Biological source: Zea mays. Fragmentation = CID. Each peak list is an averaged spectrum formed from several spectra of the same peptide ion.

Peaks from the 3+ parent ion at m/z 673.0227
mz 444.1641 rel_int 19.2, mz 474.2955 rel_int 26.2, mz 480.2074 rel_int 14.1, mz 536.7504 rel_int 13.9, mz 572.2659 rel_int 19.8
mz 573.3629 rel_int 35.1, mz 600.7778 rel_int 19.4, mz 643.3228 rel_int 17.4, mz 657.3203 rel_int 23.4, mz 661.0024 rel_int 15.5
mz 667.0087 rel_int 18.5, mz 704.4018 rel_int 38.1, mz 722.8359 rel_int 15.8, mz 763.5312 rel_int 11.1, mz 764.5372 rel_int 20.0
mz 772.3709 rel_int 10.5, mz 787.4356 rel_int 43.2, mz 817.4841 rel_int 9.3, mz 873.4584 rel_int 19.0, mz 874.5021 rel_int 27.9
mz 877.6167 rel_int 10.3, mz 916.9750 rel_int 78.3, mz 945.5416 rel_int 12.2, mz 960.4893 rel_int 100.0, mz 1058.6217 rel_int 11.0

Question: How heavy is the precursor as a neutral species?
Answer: 2016.046 Da [(m/z − 1.00728) × 3].

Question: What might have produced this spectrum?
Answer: PSSGDFRPDIAGLMVSLVR
How sure: very high

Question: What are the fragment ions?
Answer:
* 444.1641 = b(5)
* 474.2955 = y(4)
* 480.2074 = b(9)(2+)
* 536.7504 = b(10)(2+)
* 572.2659 = b(11)(2+)
* 573.3629 = y(5)
* 600.7778 = b(12)(2+)
* 657.3203 = b(13)(2+)
* 667.0087 = precursor-H2O(3+)
* 704.4018 = y(6)
* 722.8359 = b(14)(2+)
* 772.3709 = b(15)(2+)
* 787.4356 = y(14)(2+)
* 817.4841 = y(7)
* 873.4584 = y(16)(2+)
* 874.5021 = y(8)
* 916.9750 = y(17)(2+)
* 945.5416 = y(9)
* 960.4893 = y(18)(2+)
* 1058.6217 = y(10)

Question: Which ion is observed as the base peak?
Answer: It is y(18)(2+) at m/z 960.4893: the last 18 residues (SSGDFRPDIAGLMVSLVR), charge 2+.